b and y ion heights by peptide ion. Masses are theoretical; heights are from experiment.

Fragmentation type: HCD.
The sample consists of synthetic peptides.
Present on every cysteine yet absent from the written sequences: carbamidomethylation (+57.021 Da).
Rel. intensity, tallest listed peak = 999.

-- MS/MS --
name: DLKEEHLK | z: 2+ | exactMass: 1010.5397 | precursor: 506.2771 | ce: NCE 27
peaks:
#1 147.113|280 "y1"
#2 229.118|72 "b2"
#3 260.197|217 "y2"
#4 357.213|19 "b3"
#5 376.682|120 "b6²⁺"
#6 392.222|564 "y6²⁺"
#7 397.256|87 "y3"
#8 433.224|67 "b7²⁺"
#9 448.764|999 "y7²⁺"
#10 486.256|55 "b4"
#11 526.298|101 "y4"
#12 615.298|42 "b5"
#13 655.341|426 "y5"
#14 752.357|232 "b6"
#15 783.436|341 "y6"
#16 865.441|255 "b7"

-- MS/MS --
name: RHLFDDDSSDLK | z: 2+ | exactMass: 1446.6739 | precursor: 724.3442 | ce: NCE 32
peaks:
#1 147.113|469 "y1"
#2 260.197|513 "y2"
#3 549.288|103 "y5"
#4 594.749|158 "b10²⁺"
#5 669.347|234 "b5"
#6 784.374|157 "b6"
#7 899.401|291 "b7"
#8 1188.492|999 "b10"

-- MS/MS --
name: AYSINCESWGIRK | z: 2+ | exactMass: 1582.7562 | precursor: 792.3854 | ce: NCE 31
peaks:
#1 147.113|38 "y1"
#2 235.108|404 "b2"
#3 303.214|185 "y2"
#4 322.140|508 "b3"
#5 416.298|33 "y3"
#6 473.319|297 "y4"
#7 518.256|52 "y8²⁺"
#8 549.267|38 "b5"
#9 575.277|229 "y9²⁺"
#10 631.819|159 "y10²⁺"
#11 659.399|159 "y5"
#12 675.335|534 "y11²⁺"
#13 709.297|17 "b6"
#14 746.431|345 "y6"
#15 756.867|124 "y12²⁺"
#16 875.473|319 "y7"
#17 1035.504|505 "y8"
#18 1149.547|999 "y9"
#19 1262.631|165 "y10"
#20 1349.663|367 "y11"

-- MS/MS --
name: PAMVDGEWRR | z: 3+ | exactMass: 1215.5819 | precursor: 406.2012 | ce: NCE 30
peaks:
#1 169.097|147 "b2"
#2 175.119|148 "y1"
#3 259.153|146 "y3²⁺"
#4 300.138|27 "b3"
#5 331.220|8 "y2"
#6 352.185|718 "y5²⁺"
#7 409.699|105 "y6²⁺"
#8 459.233|165 "y7²⁺"
#9 517.299|28 "y3"
#10 524.753|595 "y8²⁺"
#11 560.272|999 "y9²⁺"
#12 703.363|19 "y5"
#13 818.390|30 "y6"
#14 917.459|18 "y7"

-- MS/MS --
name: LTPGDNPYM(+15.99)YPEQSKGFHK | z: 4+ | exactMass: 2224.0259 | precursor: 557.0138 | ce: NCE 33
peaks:
#1 147.113|182 "y1"
#2 215.139|629 "b2"
#3 284.172|98 "y2"
#4 416.227|41 "y7²⁺"
#5 480.749|32 "y8²⁺"
#6 488.262|149 "y4"
#7 529.275|999 "y9²⁺"
#8 543.257|132 "y13³⁺"
#9 581.272|71 "y14³⁺"
#10 598.283|171 "b6"
#11 610.807|469 "y10²⁺"
#12 616.357|51 "y5"
#13 670.972|314 "y17³⁺"
#14 684.324|526 "y11²⁺"
#15 695.336|61 "b7"
#16 703.389|174 "y6"
#17 765.856|112 "y12²⁺"
#18 814.382|241 "y13²⁺"
#19 831.447|101 "y7"
#20 871.404|30 "y14²⁺"
#21 957.428|53 "y16²⁺"
#22 960.490|108 "y8"
#23 1057.542|624 "y9"
#24 1220.606|87 "y10"

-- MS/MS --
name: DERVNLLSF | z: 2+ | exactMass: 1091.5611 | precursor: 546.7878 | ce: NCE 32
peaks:
#1 166.086|878 "y1"
#2 245.077|13 "b2"
#3 253.118|999 "y2"
#4 307.648|82 "b5²⁺"
#5 364.190|67 "b6²⁺"
#6 366.202|15 "y3"
#7 401.178|58 "b3"
#8 420.732|4 "b7²⁺"
#9 464.248|43 "b8²⁺"
#10 500.246|35 "b4"
#11 614.289|331 "b5"
#12 727.373|732 "b6"
#13 840.457|513 "b7"
#14 848.499|6 "y7"
#15 927.489|151 "b8"